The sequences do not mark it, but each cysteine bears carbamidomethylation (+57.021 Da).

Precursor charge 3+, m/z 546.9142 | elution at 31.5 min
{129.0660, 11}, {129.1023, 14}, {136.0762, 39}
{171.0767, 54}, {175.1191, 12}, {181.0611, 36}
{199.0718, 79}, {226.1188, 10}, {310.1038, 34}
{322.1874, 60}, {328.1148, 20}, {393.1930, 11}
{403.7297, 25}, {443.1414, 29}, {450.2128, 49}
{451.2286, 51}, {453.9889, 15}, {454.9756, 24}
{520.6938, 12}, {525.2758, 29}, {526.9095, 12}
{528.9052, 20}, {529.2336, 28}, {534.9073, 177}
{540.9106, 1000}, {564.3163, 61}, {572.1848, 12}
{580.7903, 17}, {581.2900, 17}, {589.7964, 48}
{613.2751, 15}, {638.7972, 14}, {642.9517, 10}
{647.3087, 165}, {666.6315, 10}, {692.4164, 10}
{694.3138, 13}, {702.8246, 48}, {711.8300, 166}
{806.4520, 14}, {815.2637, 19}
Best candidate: [Acetyl]-SSEDENENKIEFR
Match probability: 99%
PTMs: acetylation on the N-terminus
Elemental formula: C67H103N19O29
Precursor mass error: +2.4 ppm
Cleavages seen: 10 of 12
Source protein: BTB/POZ domain-containing protein KCTD3 (KCTD3, Q9Y597)
Annotation: 540.9106 prec-H2O^3, 711.8300 y11^2, 647.3087 y10^2, 199.0718 b2-H2O, 564.3163 y4, 322.1874 y2, 451.2286 y3, 589.7964 y9^2, 702.8246 y11-H2O^2, 443.1414 b4-H2O, 525.2758 y8^2, 403.7297 y6^2, 328.1148 b3-H2O, 815.2637 b7-H2O, 581.2900 y9-H2O^2 M+1, 580.7903 y9-H2O^2, 638.7972 y10-NH3^2, 806.4520 y6, 572.1848 b5-H2O, 175.1191 y1, 692.4164 y5, 226.1188 y3^2

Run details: The origin of the sample is Homo sapiens. The protease here was trypsin. Fragmentation was done with HCD.